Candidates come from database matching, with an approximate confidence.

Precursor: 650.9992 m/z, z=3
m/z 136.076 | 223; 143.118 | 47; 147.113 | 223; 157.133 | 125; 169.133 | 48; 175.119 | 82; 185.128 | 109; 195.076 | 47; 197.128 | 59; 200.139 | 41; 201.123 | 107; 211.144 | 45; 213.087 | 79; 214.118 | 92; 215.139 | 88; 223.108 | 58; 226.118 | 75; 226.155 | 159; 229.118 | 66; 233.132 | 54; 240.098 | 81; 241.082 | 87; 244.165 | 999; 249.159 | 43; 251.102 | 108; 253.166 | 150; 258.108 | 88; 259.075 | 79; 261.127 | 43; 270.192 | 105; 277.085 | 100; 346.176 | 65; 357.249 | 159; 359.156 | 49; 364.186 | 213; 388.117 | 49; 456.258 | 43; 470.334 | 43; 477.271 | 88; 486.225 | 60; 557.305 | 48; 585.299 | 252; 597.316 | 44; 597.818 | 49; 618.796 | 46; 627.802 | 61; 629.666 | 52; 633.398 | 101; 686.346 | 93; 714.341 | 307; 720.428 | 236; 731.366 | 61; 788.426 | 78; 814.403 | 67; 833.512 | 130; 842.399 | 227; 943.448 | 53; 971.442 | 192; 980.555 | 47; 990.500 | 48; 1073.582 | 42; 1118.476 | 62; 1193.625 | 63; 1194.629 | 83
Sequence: IREGEEQEM(+15.99)LSYLLPK
Match confidence: confident, 99%
Mass error: -0.5 ppm | Matched intensity: 75% | Bond coverage: 13 of 15 | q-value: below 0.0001 | From protein: Ribonuclease E (rne, B6EIZ2) | Protein's organism: Aliivibrio salmonicida | Measured neutral mass: 1949.976 Da | Residues whose order the peaks leave open: I1-R2, E3-G4
What each peak is:
- 244.165: y2
- 714.341: b6
- 585.299: b5
- 720.428: y6
- 842.399: b7
- 147.113: y1
- 136.076: imm. Y
- 364.186: internal-LSY
- 971.442: b8
- 226.155: y2-H2O
- 357.249: y3
- 253.166: b2-NH3
- 833.512: y7
- 251.102: internal-SY
- 201.123: internal-LS
- 270.192: b2
- 633.398: y5
- 277.085: internal-EM(+15.99)
- 686.346: a6
- 258.108: internal-EQ
- 477.271: internal-LSYL
- 240.098: internal-EQ-H2O
- 259.075: internal-EM(+15.99)-H2O
- 814.403: a7
- 346.176: internal-LSY-H2O
- 1118.476: b9
- 486.225: b8++
- 223.108: internal-SY-CO
- 233.132: internal-M(+15.99)L-CO
- 943.448: a8
- 629.666: parent-CH4SO+++
- 557.305: a5
- 980.555: y8
- 211.144: internal-LP
- 470.334: y4
- 261.127: internal-M(+15.99)L
- 456.258: b4

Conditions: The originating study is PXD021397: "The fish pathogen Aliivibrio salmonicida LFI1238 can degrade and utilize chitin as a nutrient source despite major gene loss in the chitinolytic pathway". Organism(s): Aliivibrio salmonicida LFI1238. Experimental condition: strain: LFI1238; medium: minimal medium with 1% beta-chitin as sole carbon source; time: mid-exponential phase. Enzymatic digestion was performed using trypsin. MS2 spectra: HCD, acquired on Q Exactive.